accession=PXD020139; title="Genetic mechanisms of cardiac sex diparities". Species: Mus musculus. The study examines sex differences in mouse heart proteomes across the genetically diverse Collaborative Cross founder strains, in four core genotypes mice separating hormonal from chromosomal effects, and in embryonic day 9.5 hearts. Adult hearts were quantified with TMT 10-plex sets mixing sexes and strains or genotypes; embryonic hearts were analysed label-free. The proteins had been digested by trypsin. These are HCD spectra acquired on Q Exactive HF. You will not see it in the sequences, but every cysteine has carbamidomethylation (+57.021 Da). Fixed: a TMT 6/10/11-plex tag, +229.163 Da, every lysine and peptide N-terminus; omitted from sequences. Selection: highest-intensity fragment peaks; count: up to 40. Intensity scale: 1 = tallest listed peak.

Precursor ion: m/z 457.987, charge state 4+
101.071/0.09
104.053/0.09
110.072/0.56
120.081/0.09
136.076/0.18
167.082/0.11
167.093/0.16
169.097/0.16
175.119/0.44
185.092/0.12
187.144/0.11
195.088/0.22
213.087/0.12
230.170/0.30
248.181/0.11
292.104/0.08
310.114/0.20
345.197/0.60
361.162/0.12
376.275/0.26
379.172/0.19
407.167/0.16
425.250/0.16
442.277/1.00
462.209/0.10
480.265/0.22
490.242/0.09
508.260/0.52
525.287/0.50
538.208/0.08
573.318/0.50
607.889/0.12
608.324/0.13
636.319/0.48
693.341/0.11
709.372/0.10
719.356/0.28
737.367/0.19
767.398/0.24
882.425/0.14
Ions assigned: 101.07 is imm Q, 104.05 is imm M, 110.07 is imm H, 136.08 is imm Y, 167.09 is int GH-CO, 169.10 is int PA, 175.12 is y1, 185.09 is int PD-CO, 195.09 is int GH, 213.09 is int PD, 230.17 is cleaved tag, 310.11 is int DGH, 345.20 is b1, 407.17 is int PDGH, 425.25 is y4-NH3, 442.28 is y4, 480.27 is a2, 490.24 is y9^2, 508.26 is b2, 538.21 is int PDGHM, 573.32 is y5, 608.32 is a3, 636.32 is b3, 709.37 is a4, 719.36 is b4-H2O, 737.37 is b4, 767.40 is y7, 882.43 is y8
Peptide: DYQTLPDGHMPAVR
Confidence in the match: confident
Mods: only the fixed ones
Chemical formula: C77[13C]4H126N21[15N]O24S
Theoretical neutral mass: 1827.9141 Da
Intensity explained: 80%
Bond coverage: 10 of 13
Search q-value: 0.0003
Protein: Actin-binding LIM protein 1 (Ablim1, Q8K4G5)
Neutral mass: 1827.919 Da
Order not shown by the fragments: G8-H9, P11-V13